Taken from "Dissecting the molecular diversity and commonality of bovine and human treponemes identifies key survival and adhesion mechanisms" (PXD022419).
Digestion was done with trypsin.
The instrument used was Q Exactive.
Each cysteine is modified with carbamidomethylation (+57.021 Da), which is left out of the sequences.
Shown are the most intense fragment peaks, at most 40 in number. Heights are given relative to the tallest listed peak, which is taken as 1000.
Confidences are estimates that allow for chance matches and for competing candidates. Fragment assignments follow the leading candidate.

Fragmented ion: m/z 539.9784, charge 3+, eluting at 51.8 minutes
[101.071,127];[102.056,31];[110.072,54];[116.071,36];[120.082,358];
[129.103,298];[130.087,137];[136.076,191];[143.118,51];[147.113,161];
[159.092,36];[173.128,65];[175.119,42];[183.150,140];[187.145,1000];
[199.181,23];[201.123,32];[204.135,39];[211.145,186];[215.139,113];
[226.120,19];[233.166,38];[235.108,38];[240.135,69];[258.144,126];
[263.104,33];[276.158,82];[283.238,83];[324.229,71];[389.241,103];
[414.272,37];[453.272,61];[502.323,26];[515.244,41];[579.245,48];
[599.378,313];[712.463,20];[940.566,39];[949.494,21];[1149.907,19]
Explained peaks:
mz,ion
102.056,immonium E
129.103,y1-H2O
130.087,y1-NH3
147.113,y1
173.128,int. IS-CO
183.150,int. LP-CO
187.145,a2
201.123,int. IS
211.145,int. LP
215.139,b2
258.144,y2-H2O
276.158,y2
324.229,int. LLP
389.241,y3
453.272,int. PLLE
502.323,y4
599.378,y5
712.463,y6
940.566,y8
Ranked matches: {"TISTM(+15.99)KDLLPLLEK": "confident, 99%"}
Modified residues: oxidation on M5 | Formula: C72H128N16O23S | Precursor error: +4.6 ppm | Share of listed intensity explained: 68% | Bonds covered: 8 of 13 | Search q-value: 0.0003 | Neutral mass: 1616.913 Da | Residues the ladder does not order: T1-I2, S3-K6, D7-L8